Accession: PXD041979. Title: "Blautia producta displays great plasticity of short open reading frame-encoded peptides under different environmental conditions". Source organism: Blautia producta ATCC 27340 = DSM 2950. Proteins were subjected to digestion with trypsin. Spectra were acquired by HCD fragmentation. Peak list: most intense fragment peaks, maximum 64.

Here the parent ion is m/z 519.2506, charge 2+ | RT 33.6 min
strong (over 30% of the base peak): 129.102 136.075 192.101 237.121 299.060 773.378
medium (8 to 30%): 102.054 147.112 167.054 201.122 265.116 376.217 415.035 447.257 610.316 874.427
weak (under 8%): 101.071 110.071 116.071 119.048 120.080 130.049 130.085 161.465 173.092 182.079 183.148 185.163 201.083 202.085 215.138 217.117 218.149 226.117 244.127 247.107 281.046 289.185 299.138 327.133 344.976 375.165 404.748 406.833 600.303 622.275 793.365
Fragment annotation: 136.08 = Imm-Y; 773.38 = y7; 237.12 = a2; 129.10 = y1-H2O; 610.32 = y6; 447.26 = y5; 874.43 = y8; 147.11 = y1; 265.12 = b2; 201.12 = y2-NH3; 376.22 = y4; 218.15 = y2; 247.11 = b2-H2O; 289.19 = y3; 130.09 = y1-NH3; 299.14 = internal-YY-CO; 327.13 = internal-YY
Proposed peptide: YTYYASAAK
Estimated confidence: secure
Calculated monoisotopic mass: 1036.4866 Da
Cleavages seen: 8 of 8
Source protein: Rubrerythrin family protein (GXM18_15305, A0ABX6J9F1)
Position in protein: 27-35
Order not fixed by the main ion series: none